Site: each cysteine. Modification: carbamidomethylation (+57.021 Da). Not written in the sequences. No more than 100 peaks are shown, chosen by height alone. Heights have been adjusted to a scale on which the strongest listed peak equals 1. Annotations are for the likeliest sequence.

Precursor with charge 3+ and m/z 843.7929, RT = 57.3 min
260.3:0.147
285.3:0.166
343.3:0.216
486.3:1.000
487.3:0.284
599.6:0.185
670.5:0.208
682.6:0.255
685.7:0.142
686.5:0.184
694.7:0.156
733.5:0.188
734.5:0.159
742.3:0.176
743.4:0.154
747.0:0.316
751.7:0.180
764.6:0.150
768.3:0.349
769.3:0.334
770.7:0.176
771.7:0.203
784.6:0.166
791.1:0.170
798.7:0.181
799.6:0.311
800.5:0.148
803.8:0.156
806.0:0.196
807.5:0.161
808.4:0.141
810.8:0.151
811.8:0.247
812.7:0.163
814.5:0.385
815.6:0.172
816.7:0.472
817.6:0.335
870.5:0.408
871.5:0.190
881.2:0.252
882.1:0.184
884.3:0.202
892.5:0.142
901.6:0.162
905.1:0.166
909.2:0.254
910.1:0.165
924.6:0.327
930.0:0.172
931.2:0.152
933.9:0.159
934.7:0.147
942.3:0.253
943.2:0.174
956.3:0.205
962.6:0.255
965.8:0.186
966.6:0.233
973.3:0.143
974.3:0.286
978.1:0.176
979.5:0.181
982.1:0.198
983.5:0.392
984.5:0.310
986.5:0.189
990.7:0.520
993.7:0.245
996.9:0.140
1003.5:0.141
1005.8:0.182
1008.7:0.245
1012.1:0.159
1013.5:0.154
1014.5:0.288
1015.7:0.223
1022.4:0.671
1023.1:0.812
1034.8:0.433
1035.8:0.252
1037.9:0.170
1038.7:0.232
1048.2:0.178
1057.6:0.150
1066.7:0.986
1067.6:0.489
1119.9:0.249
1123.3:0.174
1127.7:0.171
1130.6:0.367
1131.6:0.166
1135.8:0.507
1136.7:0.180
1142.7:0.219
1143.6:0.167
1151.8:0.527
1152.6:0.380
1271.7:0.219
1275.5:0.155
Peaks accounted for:
- 260.3: y2
- 486.3: y4
- 487.3: y4 iso1
- 670.5: y6
- 768.3: y21+++
- 799.6: y7
- 800.5: y7 iso1
- 870.5: y8
- 871.5: y8 iso1
- 881.2: y15++
- 924.6: y16++
- 983.5: y9
- 984.5: y9 iso1
- 1022.4: b19++
- 1066.7: y19++
- 1123.3: y20++
- 1130.6: y10
- 1131.6: y10 iso1
- 1135.8: b21++
- 1142.7: b11 or y21-H2O++
- 1151.8: y21++
- 1271.7: b12
Putative peptide: NLGIGKVSPFEEKM[Oxidation]IAEAIPELK
Est. probability: 99%
Mods: oxidation on M14
Molecular formula: C114H189N27O35S
Mass error: +0.3 ppm
Protein match: Malate dehydrogenase, mitochondrial (MDH2, Q32LG3)
Protein positions: 302-324
Species: Bos taurus
Neutral mass: 2528.357 Da
Order not shown by the fragments: N1-L2, G5-V7, P9-E12, A18-I19, P20-E21, L22-K23

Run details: The specimen is from Bos taurus. Enzyme: trypsin. The measurements were made on LTQ Orbitrap Velos. Fragments were measured at unit resolution, so match them within 0.5 m/z.